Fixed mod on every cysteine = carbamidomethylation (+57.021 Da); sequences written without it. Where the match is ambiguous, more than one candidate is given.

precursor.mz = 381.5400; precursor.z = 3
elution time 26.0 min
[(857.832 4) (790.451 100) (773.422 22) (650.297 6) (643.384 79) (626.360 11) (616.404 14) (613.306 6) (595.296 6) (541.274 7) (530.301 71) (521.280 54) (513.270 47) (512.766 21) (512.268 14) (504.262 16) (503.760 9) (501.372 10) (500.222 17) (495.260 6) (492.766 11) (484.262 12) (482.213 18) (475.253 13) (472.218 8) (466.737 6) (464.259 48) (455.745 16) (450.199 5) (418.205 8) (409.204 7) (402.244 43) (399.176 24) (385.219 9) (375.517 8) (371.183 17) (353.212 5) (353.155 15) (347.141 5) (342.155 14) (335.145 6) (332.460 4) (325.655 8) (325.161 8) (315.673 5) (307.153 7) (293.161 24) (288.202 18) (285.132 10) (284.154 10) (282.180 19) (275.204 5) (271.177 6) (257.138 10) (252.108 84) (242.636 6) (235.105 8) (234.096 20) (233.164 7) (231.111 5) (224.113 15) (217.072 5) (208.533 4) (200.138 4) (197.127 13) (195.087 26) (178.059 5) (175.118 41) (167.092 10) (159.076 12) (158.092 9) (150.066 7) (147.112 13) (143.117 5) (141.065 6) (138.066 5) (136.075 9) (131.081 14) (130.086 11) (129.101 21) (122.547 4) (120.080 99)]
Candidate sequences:
1. TGGHFLQNLR: 99%
Elemental formula: C50H79N17O14
Precursor mass error: -0.9 ppm
Matched intensity: 71%
Bond coverage: 9 of 9
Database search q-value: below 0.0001
Source protein: Delta-like protein (dsl-3, Q95Y10)
Protein positions: 250-259
Stretches of unproven order: none
Identified fragments: 790.451 [y6]; 120.080 [F immonium]; 252.108 [int. GGH]; 643.384 [y5]; 530.301 [y4]; 521.280 [y9^2]; 464.259 [y7^2]; 513.270 [y4-NH3]; 402.244 [y3]; 175.118 [y1]; 195.087 [int. GH]; 399.176 [int. GGHF]; 773.422 [y6-NH3]; 512.766 [y9-NH3^2]; 288.202 [y2]; 482.213 [b5-H2O]; 500.222 [b5]; 371.183 [b7^2]; 455.745 [y7-NH3^2]; 353.155 [b4]; 342.155 [int. GHF]; 131.081 [a2]; 159.076 [b2]; 492.766 [y8^2]; 626.360 [y5-NH3]; 257.138 [y4-NH3^2]; 167.092 [int. GH-CO]; 285.132 [int. HF]; 385.219 [y3-NH3]; 158.092 [y1-NH3]; 325.161 [a4]; 307.153 [b6^2]; 271.177 [y2-NH3]; 141.065 [b2-H2O]; 613.306 [b6]; 335.145 [b4-H2O]; 595.296 [b6-H2O]

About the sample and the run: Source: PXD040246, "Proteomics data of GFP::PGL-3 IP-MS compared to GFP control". This one is from Caenorhabditis elegans. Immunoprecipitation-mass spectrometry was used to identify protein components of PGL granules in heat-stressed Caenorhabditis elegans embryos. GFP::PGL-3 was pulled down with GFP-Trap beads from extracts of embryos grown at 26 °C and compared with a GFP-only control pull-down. Sample conditions: material: embryos; treatment: heat stress (26 °C); extract: GFP-Trap immunoprecipitation. The peptides come from proteins digested with trypsin. How were the spectra acquired? On Orbitrap Exploris 480, using HCD.